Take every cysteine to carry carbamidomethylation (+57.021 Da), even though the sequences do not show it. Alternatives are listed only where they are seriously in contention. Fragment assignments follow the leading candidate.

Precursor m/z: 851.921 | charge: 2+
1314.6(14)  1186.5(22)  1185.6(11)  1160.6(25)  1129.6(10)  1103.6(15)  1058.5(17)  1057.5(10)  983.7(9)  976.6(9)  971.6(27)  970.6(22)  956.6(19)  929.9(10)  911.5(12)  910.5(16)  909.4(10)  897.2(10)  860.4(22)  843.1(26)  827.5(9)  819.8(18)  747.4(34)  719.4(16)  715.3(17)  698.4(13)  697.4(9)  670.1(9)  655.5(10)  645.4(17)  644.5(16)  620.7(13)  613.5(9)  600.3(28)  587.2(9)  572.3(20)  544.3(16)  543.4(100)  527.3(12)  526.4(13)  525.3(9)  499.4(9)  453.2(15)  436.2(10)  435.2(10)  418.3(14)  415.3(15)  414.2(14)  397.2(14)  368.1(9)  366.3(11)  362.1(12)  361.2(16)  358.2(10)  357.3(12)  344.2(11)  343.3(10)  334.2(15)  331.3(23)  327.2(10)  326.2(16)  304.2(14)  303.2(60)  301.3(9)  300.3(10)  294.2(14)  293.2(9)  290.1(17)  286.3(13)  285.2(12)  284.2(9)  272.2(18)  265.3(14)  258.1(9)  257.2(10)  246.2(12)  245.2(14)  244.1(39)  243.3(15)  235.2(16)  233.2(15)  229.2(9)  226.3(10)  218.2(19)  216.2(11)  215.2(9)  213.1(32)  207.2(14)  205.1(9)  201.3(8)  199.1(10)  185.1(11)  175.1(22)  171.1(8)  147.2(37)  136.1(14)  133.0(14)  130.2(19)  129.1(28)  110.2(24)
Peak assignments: y1 +K = 147.2; y2 +A = 218.2; y3 +L = 331.3; y5 +PD = 543.4; y7 +GD = 715.3; y9 +IQ = 956.6; y10 +F = 1103.6; b2 +AY = 235.2; b3 +V = 334.2; b5 +EH = 600.3; b6 +F = 747.4; b10 = 1160.6; y1-H2O = 129.1; y5-H2O = 525.3; y7-H2O = 697.4; y7-NH3 = 698.4; a2 = 207.2; a5 = 572.3; a6 = 719.4; precursor-H2O 2+ = 843.1; imm. H = 110.2; imm. Y = 136.1; y5 isotope = 544.3
Proposed sequence: AYVEHFIQGDPDLAK (confidence 99%)
Matched intensity: 33%; Bond coverage: 9 of 14; Stretches of unproven order: A1-Y2, E4-H5, I7-Q8, G9-D10, P11-D12

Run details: Conditions of this sample: organism: Salmonella enterica serovar Typhimurium; material: cells; medium: M9CA medium with glucose. Digest: trypsin. Recorded on Orbitrap Fusion Lumos. The fragment scans are low resolution (about ±0.5 m/z).